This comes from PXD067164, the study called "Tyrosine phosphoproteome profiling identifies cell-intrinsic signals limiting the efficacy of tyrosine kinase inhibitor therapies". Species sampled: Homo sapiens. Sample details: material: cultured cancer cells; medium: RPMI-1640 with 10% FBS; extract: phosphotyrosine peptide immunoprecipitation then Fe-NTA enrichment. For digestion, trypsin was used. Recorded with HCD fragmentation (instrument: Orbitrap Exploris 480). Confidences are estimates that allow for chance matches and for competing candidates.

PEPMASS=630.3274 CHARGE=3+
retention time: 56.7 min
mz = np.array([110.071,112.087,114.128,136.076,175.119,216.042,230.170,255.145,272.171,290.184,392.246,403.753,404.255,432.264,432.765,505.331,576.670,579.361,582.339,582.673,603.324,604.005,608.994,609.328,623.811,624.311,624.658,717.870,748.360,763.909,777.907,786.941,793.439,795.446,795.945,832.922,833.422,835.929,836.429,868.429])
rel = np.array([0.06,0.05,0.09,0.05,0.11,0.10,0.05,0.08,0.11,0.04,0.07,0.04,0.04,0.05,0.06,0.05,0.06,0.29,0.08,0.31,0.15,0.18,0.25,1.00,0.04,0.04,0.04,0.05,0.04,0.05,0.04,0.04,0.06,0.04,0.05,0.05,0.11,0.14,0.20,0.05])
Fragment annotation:
175.119 y1 +R
272.171 y2 +P
579.361 y5 +PPL
290.184 y5++
403.753 y7++ +AR
392.246 b1 +[+304.2071]-S
505.331 b2 +L
748.360 b3 +Y[+79.9663]
255.145 y2-NH3
608.994 p-CH4SO+++
624.658 p-NH3+++
112.087 Imm-R-NH3
136.076 Imm-Y
216.042 Imm-Y(ph)
404.255 y7++ M+1
Leading candidate: [+304.2071]-SLY[+79.9663]TSM[+15.9949]ARPPLPR (95%)
PTMs: a TMTpro tag on the N-terminus, phosphorylation on Y3 and oxidation on M6 | Chemical formula: C74[13C]7H135N20[15N]2O25PS | Calculated monoisotopic mass: 1887.9603 Da | Bonds covered: 7 of 12 | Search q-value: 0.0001 | From protein: Unconventional myosin-Ie (MYO1E, Q12965) | Stretches of unproven order: T4-M6, A7-R8, P9-L11